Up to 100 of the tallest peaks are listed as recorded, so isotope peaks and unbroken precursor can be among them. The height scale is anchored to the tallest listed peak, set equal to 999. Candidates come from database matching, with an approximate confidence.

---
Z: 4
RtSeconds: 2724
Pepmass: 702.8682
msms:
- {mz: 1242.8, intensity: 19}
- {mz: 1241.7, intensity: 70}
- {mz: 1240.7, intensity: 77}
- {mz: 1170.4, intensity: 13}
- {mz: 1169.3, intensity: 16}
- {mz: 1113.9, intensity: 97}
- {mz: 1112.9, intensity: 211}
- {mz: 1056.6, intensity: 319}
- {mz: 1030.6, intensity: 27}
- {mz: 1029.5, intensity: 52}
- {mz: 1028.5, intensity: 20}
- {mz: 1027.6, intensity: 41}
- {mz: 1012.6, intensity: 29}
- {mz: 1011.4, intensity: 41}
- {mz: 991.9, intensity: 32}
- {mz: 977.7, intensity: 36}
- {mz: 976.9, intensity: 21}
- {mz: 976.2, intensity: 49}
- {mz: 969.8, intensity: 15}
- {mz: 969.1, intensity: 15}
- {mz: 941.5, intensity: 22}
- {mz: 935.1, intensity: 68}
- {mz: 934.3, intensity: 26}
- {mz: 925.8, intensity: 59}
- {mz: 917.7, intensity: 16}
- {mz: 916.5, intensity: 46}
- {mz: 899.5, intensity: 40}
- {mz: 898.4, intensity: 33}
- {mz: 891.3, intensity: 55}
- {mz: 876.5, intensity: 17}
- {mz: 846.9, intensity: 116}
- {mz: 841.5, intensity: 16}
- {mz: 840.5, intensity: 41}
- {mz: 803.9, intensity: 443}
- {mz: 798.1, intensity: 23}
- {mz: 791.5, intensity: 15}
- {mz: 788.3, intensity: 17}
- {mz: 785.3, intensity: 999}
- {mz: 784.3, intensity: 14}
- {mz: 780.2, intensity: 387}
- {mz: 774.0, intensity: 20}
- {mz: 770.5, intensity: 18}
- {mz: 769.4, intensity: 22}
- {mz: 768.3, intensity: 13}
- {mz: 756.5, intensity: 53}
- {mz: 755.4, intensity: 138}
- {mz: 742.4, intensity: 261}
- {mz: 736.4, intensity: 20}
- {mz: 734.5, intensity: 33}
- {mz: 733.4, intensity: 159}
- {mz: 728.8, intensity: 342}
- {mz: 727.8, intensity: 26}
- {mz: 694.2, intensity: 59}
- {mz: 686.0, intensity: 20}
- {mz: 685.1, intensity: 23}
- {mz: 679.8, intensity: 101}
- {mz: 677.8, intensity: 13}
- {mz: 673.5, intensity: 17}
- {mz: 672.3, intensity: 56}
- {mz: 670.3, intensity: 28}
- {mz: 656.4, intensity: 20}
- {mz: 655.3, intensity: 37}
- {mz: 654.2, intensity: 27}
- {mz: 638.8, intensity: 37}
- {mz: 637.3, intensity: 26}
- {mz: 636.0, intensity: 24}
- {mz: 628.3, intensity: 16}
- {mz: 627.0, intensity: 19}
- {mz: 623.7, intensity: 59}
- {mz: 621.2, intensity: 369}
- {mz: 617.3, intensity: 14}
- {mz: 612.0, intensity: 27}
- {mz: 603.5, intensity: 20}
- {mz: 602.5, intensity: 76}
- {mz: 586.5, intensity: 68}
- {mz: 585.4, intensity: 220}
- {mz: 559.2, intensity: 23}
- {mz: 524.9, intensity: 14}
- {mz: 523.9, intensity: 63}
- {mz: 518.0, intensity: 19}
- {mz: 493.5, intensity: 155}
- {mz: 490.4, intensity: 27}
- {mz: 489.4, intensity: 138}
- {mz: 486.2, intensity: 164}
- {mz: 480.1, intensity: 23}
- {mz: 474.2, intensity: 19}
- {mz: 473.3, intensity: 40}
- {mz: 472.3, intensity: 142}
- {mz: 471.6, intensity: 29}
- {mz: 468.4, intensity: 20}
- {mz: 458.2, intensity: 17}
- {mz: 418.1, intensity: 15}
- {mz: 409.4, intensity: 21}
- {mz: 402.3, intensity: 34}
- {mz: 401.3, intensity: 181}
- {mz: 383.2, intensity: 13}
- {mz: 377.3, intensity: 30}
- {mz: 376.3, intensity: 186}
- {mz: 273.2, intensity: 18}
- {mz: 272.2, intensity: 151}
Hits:
#1 [TMT6plex]-RESNTPAPSTQGLPDSWGIIAEPR, 99%
Chemical formula: C119[13C]4H195N34[15N]O40
Calculated monoisotopic mass: 2807.4405 Da
Precursor error: +1.1 ppm
Intensity explained: 44%
Bond coverage: 10 of 23
Observed mass: 2807.444 Da
Assignments:
y2	272.2
y3	401.3
y3 iso1	402.3
y4	472.3
y4 iso1	473.3
b7(2+)	493.5
y5	585.4
y5 iso1	586.5
b3	602.5
b3 iso1	603.5
y11(2+)	621.2
b12(2+)	728.8
y7	755.4
y7 iso1	756.5
b13(2+)	785.3
y8	941.5
b17(2+)	1027.6
b19(2+)	1112.9
y11	1240.7
y11 iso1	1241.7

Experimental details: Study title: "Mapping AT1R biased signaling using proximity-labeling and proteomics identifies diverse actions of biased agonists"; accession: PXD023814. organism=Homo sapiens. Digested with trypsin. Fragmentation by CID. Fragments were measured at unit resolution, so match them within 0.5 m/z.